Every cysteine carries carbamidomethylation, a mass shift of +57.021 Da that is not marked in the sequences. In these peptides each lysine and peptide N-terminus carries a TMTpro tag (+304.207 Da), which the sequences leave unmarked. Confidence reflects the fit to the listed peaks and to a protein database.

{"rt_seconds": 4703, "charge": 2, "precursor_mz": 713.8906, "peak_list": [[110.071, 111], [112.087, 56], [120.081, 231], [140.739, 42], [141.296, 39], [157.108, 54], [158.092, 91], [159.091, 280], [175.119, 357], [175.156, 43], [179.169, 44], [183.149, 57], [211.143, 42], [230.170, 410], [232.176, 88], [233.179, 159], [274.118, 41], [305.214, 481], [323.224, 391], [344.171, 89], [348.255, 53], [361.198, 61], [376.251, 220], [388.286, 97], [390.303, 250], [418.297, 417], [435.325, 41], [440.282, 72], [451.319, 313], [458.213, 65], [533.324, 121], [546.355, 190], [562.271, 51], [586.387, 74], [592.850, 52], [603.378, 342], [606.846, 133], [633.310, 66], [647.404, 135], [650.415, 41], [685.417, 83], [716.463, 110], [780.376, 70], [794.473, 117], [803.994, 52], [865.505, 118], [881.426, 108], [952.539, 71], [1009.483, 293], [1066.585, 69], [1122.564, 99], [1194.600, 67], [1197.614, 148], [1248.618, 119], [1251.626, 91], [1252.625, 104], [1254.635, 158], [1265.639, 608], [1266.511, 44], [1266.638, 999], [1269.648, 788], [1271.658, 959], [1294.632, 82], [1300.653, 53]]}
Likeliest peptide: LQTFASNWR [0.99]
Calculated monoisotopic mass: 1425.7689 Da
Bond coverage: 8 of 8
Protein's organism: Homo sapiens
Order not shown by the fragments: none
Fragment matches:
305.214	cleaved tag
418.297	b1
175.119	y1
1009.483	y8
159.091	imm(W)
390.303	a1
120.081	imm(F)
546.355	b2
647.404	b3
865.505	b5
794.473	b4
881.426	y7
158.092	y1-NH3
344.171	y2-NH3
952.539	b6
780.376	y6
1066.585	b7
633.310	y5
458.213	y3-NH3
361.198	y2
112.087	imm(R-NH3)
157.108	y1-H2O
562.271	y4

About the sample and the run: The sample comes from Homo sapiens. The enzyme used for digestion was trypsin. Setup: Orbitrap Exploris 480, HCD.